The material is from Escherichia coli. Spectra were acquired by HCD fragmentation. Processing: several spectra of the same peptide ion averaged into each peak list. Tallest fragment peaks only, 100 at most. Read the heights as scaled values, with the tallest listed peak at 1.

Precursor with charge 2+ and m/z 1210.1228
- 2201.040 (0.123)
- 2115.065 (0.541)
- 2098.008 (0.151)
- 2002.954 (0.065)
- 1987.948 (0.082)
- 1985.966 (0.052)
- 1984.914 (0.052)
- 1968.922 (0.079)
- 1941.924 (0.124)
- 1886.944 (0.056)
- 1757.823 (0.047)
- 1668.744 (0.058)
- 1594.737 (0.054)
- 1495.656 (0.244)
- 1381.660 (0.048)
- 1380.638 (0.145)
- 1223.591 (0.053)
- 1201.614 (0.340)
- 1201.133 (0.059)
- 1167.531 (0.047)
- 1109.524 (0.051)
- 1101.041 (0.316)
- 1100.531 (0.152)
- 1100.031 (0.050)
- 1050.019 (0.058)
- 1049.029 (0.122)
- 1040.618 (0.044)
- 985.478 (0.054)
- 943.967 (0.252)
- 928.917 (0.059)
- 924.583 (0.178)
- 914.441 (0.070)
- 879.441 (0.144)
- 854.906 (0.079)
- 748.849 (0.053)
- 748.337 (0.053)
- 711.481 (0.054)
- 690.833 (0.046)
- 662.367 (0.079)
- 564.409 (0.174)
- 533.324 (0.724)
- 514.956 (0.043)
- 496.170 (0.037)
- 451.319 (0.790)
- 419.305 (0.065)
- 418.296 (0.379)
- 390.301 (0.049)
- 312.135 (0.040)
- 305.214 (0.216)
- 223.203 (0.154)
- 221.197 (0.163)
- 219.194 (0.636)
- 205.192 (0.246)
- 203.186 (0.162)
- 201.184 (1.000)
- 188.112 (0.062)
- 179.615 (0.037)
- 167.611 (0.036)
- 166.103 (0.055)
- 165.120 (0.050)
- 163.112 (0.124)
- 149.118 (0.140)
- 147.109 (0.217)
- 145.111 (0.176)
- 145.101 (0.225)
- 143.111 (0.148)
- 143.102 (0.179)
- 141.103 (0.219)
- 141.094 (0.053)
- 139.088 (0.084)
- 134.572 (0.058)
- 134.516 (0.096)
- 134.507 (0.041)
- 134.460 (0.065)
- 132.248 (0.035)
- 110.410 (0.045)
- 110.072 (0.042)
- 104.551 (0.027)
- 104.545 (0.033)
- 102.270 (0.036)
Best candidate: [iTRAQ8plex]-LDEGC[Carbamidomethyl]TERDDVNFLK[iTRAQ8plex]
Assignment confidence: 99%
Other contenders: n/a
Mods: an iTRAQ 8-plex tag on the N-terminus, carbamidomethylation on C5 and an iTRAQ 8-plex tag on K15
Calculated mass: 2418.2310 Da
Explained intensity: 39%
Cleavages seen: 11 of 14
Ions assigned:
  305.214 tag ion
  390.301 a1
  418.296 b1
  419.305 b1 iso1
  451.319 y1
  533.324 b2
  564.409 y2
  662.367 b3
  690.833 b9++
  711.481 y3
  748.337 b10++
  748.849 b10++ iso1
  854.906 b12++
  879.441 b5
  924.583 y5
  943.967 y13++
  1109.524 b7
  1201.133 prec-H2O++
  1201.614 prec-NH3++
  1380.638 b9
  1381.660 b9 iso1
  1495.656 b10
  1594.737 b11
  1886.944 y13
  1968.922 b14
  1984.914 y14-NH3